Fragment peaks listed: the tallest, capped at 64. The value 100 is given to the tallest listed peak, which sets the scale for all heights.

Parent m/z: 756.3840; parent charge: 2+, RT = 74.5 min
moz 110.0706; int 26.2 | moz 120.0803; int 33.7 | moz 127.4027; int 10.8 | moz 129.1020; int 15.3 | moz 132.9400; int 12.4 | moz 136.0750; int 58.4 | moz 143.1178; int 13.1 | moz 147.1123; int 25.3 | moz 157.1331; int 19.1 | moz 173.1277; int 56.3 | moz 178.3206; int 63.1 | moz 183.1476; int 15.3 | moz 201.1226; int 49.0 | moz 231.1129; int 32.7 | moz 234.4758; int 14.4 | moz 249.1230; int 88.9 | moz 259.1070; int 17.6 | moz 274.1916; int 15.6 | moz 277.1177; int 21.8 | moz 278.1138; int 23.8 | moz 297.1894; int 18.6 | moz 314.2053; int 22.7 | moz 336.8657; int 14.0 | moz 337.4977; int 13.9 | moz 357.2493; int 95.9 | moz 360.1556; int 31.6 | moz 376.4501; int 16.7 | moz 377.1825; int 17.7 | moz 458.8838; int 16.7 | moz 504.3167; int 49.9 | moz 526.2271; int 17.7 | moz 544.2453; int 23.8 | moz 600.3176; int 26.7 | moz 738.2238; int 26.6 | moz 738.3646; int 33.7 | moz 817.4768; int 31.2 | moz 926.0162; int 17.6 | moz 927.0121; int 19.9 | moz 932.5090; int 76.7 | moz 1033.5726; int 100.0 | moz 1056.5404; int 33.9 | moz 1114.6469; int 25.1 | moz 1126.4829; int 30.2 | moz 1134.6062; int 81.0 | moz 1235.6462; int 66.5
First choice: EFTTTDAQ[+0.9840]LFPIK (confidence 95%)
Mods: deamidation on Q8
Formula: C70H106N14O23
Calculated mass: 1510.7555 Da
Precursor error: -1.4 ppm
Matched intensity: 42%
Bond coverage: 7 of 12
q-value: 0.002
Assigned peaks:
120.0803	immonium F
129.1020	y1-H2O
147.1123	y1
249.1230	a2
259.1070	b2-H2O
277.1177	b2
357.2493	y3
360.1556	b3-H2O
504.3167	y4
817.4768	y7
932.5090	y8
1134.6062	y10
1235.6462	y11

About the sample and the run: Organisms in this study: Yarrowia lipolytica and Rhodotorula toruloides. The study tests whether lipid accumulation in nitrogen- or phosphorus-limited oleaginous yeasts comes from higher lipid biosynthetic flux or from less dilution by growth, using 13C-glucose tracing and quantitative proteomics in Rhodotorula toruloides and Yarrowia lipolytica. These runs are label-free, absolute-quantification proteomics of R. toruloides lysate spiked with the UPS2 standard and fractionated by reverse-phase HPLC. Proteins were digested with trypsin. Frag. method: HCD.